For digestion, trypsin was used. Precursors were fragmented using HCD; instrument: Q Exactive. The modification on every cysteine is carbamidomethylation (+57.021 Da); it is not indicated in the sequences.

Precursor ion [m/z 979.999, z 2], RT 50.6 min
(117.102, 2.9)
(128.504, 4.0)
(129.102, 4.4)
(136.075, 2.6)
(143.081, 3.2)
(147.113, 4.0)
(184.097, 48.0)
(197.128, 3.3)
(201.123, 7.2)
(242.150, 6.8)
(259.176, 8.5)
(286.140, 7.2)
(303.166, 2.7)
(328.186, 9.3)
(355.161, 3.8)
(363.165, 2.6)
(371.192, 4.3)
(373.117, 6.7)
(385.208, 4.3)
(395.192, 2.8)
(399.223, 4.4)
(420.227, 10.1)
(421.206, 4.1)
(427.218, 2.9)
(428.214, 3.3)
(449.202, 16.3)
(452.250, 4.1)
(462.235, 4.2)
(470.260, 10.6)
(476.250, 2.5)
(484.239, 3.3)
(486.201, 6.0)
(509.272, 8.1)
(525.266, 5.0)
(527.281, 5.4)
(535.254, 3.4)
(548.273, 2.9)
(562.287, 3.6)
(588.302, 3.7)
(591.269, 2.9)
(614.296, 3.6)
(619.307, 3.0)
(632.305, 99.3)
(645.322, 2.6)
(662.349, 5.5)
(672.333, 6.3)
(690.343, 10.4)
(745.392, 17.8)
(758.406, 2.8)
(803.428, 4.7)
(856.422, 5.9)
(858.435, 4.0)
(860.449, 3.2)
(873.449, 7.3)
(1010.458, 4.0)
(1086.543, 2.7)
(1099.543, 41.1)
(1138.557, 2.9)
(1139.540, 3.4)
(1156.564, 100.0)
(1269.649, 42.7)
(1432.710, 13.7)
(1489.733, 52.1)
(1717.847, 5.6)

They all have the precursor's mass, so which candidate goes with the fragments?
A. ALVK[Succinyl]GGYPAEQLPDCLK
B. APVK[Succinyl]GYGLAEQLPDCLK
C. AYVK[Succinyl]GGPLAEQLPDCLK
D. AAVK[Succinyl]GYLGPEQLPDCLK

D, peptide AAVK[Succinyl]GYLGPEQLPDCLK. Matched b and y ions by option: 7 for A, 7 for B, 9 for C and 20 for D.

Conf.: 0.90
Fragment annotation: y10 at 1156.564; y5 at 632.305; y13 at 1489.733; y11 at 1269.649; y9 at 1099.543; y6 at 745.392; int K[Succinyl]GY at 449.202; y12 at 1432.710; b4 at 470.260; b6 at 690.343; y3 at 420.227; int VK[Succinyl] at 328.186; b5-H2O at 509.272; y7 at 873.449; int K[Succinyl]G at 286.140; b3 at 242.150; int PDC at 373.117; b6-H2O at 672.333; int LPDC at 486.201; y7-NH3 at 856.422; y14 at 1717.847; a6 at 662.349; b5 at 527.281; b7 at 803.428; y1-H2O at 129.102; int AVK[Succinyl] at 399.223; int EQL at 371.192; int VK[Succinyl]G at 385.208; b4-H2O at 452.250; y1 at 147.113; int PEQ at 355.161; int K[Succinyl]GYL at 562.287; y5-H2O at 614.296; y10-NH3 at 1139.540; y4 at 535.254; b8 at 860.449; b2 at 143.081; y10-H2O at 1138.557; int VK[Succinyl]GY at 548.273; b10 at 1086.543; Imm-Y at 136.075